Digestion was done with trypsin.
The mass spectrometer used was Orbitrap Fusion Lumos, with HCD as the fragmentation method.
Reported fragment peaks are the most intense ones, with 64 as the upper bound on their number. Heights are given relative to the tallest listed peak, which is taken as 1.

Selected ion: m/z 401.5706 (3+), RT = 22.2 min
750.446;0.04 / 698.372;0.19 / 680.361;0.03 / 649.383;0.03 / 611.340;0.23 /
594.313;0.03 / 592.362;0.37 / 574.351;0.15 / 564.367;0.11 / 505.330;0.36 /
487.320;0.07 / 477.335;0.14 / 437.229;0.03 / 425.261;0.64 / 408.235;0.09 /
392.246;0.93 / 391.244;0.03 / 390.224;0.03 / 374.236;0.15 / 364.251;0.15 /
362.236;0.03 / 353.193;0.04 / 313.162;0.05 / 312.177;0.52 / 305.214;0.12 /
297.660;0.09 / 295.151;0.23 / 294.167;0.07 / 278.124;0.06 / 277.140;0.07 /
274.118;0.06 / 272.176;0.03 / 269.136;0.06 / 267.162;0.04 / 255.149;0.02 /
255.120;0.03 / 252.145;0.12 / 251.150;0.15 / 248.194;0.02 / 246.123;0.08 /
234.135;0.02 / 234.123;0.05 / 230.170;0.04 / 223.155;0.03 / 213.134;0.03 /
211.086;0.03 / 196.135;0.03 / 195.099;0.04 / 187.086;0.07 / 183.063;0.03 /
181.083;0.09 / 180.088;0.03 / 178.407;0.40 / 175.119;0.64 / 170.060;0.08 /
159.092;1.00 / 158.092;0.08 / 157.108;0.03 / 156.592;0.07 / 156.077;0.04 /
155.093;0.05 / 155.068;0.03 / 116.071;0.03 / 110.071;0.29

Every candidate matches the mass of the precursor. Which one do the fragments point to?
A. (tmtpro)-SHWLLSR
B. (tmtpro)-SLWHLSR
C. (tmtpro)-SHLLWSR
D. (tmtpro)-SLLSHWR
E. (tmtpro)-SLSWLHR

(tmtpro)-SLSWLHR, labeled E.

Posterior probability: 99%
Labelled peaks:
175.119: y1
312.177: y2
156.592: y2²⁺
425.261: y3
213.134: y3²⁺
611.340: y4
698.372: y5
392.246: b1
505.330: b2
592.362: b3
157.108: y1-H2O
158.092: y1-NH3
294.167: y2-H2O
295.151: y2-NH3
408.235: y3-NH3
594.313: y4-NH3
297.660: y4-NH3²⁺
680.361: y5-H2O
487.320: b2-H2O
574.351: b3-H2O
364.251: a1
477.335: a2
564.367: a3
223.155: internal LH-CO
246.123: internal SW-CO
251.150: internal LH
274.118: internal SW
437.229: internal WLH
110.071: H immonium
159.092: W immonium
305.214: whole tag